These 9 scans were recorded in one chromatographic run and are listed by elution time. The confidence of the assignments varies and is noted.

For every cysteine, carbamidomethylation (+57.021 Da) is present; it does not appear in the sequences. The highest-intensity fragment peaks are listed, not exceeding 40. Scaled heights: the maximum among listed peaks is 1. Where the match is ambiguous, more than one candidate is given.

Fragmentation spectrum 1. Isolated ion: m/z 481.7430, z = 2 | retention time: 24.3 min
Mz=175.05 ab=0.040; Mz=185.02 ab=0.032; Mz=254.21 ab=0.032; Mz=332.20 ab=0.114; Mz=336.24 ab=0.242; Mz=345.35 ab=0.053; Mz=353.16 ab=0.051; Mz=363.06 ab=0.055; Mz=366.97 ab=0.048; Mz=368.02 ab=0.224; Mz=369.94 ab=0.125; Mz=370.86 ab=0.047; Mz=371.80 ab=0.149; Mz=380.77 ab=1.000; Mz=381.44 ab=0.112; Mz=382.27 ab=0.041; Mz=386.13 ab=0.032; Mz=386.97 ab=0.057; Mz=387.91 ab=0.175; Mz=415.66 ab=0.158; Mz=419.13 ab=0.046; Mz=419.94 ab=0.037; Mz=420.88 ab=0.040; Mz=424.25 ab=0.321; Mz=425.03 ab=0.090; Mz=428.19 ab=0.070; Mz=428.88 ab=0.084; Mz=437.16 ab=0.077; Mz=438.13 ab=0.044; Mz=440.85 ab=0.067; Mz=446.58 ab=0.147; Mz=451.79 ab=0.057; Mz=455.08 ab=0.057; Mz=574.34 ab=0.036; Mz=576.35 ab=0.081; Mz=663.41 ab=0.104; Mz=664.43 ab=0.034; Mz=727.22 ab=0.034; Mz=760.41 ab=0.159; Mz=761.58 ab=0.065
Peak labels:
576.35,y5
663.41,y6
332.20,y6^2
760.41,y7
380.77,y7^2
424.25,y8^2
386.97,b4
371.80,y7-18^2
185.02,b2-18
727.22,b7-18
175.05,a2
664.43,y6 isotope
761.58,y7 isotope
Rank 1: DSPSTKEKA
Match probability: 0.98
Also possible: n/a
Calculated mass: 961.4716 Da | Error: -0.2 ppm | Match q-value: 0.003 | Observed mass: 961.471 Da

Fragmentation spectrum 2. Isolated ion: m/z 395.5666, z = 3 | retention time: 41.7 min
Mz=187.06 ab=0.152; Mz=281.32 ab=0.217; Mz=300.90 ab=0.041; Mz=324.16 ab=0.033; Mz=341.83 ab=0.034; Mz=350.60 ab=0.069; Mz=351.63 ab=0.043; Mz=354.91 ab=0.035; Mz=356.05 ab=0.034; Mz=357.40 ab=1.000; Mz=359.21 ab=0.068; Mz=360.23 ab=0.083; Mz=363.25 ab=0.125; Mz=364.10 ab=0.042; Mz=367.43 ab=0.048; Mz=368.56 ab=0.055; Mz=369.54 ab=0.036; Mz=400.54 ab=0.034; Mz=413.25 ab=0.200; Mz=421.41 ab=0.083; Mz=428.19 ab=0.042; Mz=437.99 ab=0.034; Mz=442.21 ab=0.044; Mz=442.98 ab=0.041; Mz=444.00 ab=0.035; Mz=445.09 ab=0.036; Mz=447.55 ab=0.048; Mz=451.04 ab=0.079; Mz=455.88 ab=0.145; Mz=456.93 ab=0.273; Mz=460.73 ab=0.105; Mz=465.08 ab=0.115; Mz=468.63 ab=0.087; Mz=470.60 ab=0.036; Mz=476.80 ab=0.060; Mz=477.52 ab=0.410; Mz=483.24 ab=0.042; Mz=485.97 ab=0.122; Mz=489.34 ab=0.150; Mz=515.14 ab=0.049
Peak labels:
359.21,y3
421.41,y7^2
281.32,y7^3
485.97,y8^2
357.40,y9^3
187.06,a2
Rank 1: DVEVARRALR
Match probability: 0.50
Also possible: n/a
Observed mass: 1183.678 Da

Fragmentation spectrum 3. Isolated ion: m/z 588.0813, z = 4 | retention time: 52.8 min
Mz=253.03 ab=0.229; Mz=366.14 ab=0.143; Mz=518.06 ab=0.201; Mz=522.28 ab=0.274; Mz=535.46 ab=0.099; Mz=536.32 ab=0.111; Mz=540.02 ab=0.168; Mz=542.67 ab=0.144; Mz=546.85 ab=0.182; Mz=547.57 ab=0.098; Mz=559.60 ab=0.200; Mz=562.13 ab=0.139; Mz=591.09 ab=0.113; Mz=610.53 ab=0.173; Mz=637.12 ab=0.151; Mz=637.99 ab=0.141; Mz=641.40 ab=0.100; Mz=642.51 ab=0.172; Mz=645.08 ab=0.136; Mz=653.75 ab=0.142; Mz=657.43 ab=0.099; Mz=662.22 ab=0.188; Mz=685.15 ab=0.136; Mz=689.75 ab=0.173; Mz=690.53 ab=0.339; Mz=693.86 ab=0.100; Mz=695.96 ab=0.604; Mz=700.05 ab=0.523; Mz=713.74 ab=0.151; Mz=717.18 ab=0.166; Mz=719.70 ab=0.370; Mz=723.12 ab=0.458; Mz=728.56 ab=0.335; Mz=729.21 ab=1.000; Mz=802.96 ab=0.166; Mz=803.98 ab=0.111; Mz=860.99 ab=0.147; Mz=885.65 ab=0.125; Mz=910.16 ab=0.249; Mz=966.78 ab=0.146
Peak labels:
637.12,y11^2
662.22,y18^3
700.05,y19^3
253.03,b2
366.14,b3
695.96,b19^3
729.21,y13^2 or b20^3
885.65,y16^2 or b16^2
Rank 1: DHITIPSKKGKGTLHRVSEVF
Match probability: 0.90
Also possible: n/a
Calculated mass: 2348.2965 Da | Error: -0.2 ppm | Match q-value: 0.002 | Observed mass: 2348.296 Da

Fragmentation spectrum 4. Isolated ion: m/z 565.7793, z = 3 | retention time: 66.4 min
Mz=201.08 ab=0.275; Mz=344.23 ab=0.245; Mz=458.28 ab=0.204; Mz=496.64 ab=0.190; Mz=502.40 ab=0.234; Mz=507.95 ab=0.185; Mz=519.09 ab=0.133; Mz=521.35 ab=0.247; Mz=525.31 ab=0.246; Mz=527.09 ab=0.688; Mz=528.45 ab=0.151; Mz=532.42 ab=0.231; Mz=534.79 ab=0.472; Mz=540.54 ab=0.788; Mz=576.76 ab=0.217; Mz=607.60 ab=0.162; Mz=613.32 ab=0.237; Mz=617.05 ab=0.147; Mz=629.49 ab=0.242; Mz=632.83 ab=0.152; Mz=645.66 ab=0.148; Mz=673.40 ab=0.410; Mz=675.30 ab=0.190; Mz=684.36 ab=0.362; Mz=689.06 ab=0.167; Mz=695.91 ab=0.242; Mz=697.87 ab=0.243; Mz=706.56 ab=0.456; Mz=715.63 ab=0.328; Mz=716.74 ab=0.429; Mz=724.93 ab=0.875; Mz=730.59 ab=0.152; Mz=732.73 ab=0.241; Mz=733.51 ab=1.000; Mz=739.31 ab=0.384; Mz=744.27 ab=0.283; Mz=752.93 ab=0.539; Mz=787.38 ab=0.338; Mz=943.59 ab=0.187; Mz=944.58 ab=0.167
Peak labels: no assignments
Rank 1: no confident match
Observed mass: 1694.316 Da

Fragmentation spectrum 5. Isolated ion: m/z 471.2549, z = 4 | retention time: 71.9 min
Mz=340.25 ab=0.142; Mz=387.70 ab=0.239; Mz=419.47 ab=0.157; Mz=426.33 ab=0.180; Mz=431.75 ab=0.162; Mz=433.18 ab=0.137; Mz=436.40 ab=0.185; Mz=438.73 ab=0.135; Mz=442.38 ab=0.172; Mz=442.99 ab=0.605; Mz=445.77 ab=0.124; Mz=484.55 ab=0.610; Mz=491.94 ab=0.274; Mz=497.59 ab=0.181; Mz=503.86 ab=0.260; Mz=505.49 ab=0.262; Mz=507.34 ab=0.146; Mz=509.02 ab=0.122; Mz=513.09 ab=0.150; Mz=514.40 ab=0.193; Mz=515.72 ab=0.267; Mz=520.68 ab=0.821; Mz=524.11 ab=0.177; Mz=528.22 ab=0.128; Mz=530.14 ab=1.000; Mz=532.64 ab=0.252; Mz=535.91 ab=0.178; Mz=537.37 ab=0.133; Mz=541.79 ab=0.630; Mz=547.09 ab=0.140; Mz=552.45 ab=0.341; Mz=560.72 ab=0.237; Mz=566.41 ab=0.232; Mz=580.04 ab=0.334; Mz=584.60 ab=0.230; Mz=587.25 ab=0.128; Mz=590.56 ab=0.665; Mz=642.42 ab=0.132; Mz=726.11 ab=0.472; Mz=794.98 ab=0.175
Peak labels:
547.09,y4
580.04,y9^2
587.25,b5
419.47,b7^2
726.11,b12^2
484.55,b12^3
530.14,b13^3
Rank 1: DTRITHLLRQTDHYL
Match probability: 0.80
Also possible: n/a
Observed mass: 1880.990 Da

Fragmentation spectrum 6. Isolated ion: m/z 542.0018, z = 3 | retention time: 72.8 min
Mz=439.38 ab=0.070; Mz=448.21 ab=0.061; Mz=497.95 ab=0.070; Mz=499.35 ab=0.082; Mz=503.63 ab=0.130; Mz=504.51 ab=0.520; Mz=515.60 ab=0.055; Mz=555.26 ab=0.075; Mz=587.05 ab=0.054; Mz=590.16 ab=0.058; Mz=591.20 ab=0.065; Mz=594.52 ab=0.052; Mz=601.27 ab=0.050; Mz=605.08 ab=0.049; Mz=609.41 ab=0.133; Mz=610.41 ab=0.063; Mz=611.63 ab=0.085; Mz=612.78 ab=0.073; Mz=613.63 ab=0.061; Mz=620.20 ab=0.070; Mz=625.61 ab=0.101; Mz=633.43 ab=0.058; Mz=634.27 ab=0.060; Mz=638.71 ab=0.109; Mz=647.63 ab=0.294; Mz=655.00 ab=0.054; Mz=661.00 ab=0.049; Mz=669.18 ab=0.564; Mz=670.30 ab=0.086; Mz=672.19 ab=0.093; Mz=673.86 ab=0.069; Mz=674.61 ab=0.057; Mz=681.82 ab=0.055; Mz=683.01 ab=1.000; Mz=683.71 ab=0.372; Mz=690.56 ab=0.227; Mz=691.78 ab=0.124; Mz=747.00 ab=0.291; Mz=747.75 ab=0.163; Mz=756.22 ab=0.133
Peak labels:
647.63,b11^2
683.01,b12^2
747.00,b13^2
Rank 1: DLQRTRLILPSAKI
Match probability: 0.75
Also possible: n/a
Observed mass: 1622.984 Da

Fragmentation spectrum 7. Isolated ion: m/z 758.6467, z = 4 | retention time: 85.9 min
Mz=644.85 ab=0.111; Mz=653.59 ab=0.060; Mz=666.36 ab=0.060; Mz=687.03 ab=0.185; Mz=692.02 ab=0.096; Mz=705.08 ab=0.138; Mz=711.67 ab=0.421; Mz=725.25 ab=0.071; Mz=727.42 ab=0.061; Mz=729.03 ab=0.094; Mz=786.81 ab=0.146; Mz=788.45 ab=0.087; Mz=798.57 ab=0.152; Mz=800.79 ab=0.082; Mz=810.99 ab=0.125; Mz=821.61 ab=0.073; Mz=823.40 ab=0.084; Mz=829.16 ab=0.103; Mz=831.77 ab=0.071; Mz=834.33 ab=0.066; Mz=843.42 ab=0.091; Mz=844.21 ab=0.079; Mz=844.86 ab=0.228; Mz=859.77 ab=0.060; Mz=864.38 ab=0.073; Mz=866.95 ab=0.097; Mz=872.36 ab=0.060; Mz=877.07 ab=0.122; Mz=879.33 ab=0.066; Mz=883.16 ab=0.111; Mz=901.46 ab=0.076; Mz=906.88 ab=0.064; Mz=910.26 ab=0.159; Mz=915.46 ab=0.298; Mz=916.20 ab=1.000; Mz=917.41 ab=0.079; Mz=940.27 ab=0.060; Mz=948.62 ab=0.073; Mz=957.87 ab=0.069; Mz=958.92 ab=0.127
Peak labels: no assignments
Rank 1: no peptide assigned
Observed mass: 3030.558 Da

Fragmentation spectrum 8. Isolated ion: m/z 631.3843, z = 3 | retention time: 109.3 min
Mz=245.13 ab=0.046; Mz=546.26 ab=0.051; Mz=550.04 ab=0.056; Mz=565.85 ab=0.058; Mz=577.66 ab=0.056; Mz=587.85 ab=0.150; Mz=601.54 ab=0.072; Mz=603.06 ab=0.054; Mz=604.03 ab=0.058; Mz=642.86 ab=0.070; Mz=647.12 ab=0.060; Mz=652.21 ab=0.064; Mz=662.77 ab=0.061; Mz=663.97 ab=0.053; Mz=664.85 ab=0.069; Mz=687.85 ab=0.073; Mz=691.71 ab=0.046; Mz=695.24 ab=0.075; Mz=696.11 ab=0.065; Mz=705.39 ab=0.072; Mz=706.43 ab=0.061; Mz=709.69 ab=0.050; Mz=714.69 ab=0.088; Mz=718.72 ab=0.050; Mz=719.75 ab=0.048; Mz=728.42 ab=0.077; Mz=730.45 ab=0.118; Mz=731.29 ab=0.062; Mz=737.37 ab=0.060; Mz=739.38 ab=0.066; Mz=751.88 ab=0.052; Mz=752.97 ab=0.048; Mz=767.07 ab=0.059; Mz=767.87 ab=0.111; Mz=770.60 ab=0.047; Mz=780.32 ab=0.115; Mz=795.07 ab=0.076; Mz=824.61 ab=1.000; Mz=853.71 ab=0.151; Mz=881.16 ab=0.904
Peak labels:
245.13,y2
730.45,y13^2
780.32,y14^2
853.71,y15^2
767.87,b14^2
824.61,b15^2
881.16,b16^2
587.85,b16^3
Rank 1: DAFVSVNPKPRPILILL
Match probability: 0.90
Also possible: n/a
Calculated mass: 1891.1295 Da | Error: +0.8 ppm | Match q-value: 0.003 | Observed mass: 1891.131 Da

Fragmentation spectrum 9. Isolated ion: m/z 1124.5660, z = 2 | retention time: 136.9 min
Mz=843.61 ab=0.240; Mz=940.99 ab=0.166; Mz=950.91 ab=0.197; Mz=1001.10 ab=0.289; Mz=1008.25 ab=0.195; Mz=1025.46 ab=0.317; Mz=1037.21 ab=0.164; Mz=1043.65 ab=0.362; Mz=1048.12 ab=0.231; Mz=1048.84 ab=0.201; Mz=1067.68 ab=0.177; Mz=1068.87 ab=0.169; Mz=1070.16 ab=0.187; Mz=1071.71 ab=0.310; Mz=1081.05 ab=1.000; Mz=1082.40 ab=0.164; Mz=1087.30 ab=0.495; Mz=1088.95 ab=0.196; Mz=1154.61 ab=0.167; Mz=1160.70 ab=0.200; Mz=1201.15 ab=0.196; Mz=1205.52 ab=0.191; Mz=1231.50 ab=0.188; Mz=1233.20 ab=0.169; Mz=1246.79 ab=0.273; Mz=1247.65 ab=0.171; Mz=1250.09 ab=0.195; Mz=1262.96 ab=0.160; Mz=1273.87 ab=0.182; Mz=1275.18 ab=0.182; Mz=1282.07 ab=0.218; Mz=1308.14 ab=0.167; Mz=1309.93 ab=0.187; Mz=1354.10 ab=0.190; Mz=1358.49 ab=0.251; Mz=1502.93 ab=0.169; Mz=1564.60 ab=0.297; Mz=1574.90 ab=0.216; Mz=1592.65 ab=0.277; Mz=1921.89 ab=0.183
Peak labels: no assignments
Rank 1: not identified
Observed mass: 2247.117 Da

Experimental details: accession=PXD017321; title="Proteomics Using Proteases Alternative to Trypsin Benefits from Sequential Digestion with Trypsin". Material from Schizosaccharomyces pombe OY26 was analysed. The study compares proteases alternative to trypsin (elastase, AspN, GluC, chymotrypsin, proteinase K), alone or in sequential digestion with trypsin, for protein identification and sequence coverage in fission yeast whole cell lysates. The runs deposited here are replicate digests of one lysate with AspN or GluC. enzyme=Asp-N. The measurements used LTQ Orbitrap Elite as the mass spectrometer and CID for fragmentation. Fragments were measured at unit resolution, so match them within 0.5 m/z.